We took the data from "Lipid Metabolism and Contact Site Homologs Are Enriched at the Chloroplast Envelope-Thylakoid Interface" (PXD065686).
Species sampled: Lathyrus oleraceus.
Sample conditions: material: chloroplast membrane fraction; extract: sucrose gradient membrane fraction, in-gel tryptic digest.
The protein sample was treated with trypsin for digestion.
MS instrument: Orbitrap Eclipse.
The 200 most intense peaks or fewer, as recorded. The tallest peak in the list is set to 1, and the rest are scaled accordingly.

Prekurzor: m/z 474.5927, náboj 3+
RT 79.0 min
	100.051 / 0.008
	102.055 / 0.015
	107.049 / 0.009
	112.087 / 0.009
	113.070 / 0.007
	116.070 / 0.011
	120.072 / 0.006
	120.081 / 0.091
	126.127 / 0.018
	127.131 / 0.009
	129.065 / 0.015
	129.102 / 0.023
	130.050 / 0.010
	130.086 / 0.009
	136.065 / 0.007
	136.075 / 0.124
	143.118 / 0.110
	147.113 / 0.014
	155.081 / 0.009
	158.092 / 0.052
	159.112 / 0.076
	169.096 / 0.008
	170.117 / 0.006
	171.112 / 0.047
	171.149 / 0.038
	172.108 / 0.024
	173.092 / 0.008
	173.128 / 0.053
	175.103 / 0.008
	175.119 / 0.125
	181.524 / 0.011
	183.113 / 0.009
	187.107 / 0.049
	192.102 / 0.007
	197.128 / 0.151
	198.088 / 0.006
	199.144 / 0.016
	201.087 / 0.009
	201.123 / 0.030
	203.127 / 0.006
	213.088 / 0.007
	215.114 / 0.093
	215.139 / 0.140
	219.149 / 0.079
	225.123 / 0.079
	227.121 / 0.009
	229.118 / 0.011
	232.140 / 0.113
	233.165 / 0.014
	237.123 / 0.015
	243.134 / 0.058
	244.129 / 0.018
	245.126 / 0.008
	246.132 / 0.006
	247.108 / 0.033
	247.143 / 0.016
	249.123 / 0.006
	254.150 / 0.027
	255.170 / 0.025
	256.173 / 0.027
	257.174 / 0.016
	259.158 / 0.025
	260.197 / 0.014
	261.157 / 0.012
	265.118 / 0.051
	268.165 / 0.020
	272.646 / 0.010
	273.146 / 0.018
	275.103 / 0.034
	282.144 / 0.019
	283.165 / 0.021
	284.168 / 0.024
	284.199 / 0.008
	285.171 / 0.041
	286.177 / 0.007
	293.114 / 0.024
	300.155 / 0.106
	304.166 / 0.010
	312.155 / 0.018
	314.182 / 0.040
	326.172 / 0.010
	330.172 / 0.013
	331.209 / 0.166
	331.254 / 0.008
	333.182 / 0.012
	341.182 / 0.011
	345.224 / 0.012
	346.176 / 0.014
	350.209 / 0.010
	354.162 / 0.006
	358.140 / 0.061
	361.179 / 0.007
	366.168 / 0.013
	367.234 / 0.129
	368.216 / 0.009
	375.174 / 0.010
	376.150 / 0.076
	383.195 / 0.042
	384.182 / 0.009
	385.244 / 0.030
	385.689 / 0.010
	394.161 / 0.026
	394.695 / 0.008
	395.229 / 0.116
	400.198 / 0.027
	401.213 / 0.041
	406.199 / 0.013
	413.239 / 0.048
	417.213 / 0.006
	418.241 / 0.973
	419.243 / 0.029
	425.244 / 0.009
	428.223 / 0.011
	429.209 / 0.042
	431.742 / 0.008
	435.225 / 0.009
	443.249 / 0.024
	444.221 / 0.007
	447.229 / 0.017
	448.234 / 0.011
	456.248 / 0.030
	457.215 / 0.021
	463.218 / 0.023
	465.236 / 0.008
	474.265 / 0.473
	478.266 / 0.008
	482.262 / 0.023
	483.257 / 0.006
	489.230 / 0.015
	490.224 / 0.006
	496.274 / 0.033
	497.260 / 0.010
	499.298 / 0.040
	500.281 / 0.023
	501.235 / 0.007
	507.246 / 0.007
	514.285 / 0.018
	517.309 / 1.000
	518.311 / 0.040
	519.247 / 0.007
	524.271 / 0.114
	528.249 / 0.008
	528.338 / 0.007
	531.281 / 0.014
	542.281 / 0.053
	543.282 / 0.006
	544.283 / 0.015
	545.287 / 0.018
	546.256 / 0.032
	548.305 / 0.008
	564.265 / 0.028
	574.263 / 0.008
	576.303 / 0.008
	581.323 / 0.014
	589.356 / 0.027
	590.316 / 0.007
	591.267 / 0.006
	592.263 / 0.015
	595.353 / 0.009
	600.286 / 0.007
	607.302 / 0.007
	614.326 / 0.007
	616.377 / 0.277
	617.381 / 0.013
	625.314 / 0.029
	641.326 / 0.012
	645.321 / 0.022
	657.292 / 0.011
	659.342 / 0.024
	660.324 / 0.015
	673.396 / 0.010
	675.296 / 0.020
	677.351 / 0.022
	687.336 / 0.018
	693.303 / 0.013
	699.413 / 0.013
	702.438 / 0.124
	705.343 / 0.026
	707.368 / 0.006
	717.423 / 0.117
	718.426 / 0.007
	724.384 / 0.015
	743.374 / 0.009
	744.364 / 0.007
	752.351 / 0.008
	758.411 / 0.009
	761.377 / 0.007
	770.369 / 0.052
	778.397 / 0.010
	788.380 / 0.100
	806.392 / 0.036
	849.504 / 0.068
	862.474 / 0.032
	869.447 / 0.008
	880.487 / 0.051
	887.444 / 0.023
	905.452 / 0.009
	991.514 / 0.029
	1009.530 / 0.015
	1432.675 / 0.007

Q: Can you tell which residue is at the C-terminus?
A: It is arginine (R).

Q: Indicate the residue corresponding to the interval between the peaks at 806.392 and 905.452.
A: The distance between the peaks is 99.060, which fits the residue mass of valine (V), 99.068.

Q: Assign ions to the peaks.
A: 175.12 -> y1; 232.14 -> y2; 331.21 -> y3; 418.24 -> y4; 517.31 -> y5; 259.16 -> y5^2+; 616.38 -> y6; 717.42 -> y7; 880.49 -> y8; 1009.53 -> y9; 590.32 -> y11^2+; 243.13 -> b2; 300.16 -> b3; 413.24 -> b4; 542.28 -> b5; 705.34 -> b6; 806.39 -> b7; 905.45 -> b8; 158.09 -> y1-17; 215.11 -> y2-17; 314.18 -> y3-17; 401.21 -> y4-17; 499.30 -> y5-18; 500.28 -> y5-17; 699.41 -> y7-18; 350.21 -> y7-18^2+; 862.47 -> y8-18; 431.74 -> y8-18^2+; 991.51 -> y9-18; 225.12 -> b2-18; 282.14 -> b3-18; 395.23 -> b4-18; 524.27 -> b5-18; 687.34 -> b6-18; 788.38 -> b7-18; 887.44 -> b8-18; 102.06 -> a1; 215.14 -> a2; 385.24 -> a4; 514.29 -> a5; 677.35 -> a6; 778.40 -> a7; 143.12 -> internal LG-28; 159.11 -> internal VS-28; 169.10 -> internal VS-18; 171.11 -> internal LG; 171.15 -> internal VV-28; 173.13 -> internal TV-28; 183.11 -> internal TV-18; 187.11 -> internal VS; 199.14 -> internal VV; 201.12 -> internal TV; 237.12 -> internal YT-28; 244.13 -> internal SVG; 247.11 -> internal YT-18; 265.12 -> internal YT; 268.17 -> internal VVS-18; 275.10 -> internal EY-18; 284.20 -> internal LGL; 286.18 -> internal VVS; 293.11 -> internal EY; 376.15 -> internal EYT-18; 394.16 -> internal EYT; 406.20 -> internal LEY; 463.22 -> internal GLEY; 507.25 -> internal LEYT; 112.09 -> imm(R-17); 136.08 -> imm(Y); 419.24 -> y4 M+1; 518.31 -> y5 M+1; 543.28 -> b5 M+1; 617.38 -> y6 M+1; 718.43 -> y7 M+1

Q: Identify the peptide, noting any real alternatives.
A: ELGLEYTVVSVGR (high, 99%)
Probably co-isolated: VFLDTLIK/2 at m/z 474.79, with 147.11 -> y1; 247.14 -> b2; 260.20 -> y2; 576.30 -> b5; 589.36 -> y5; 702.44 -> y6; 849.50 -> y7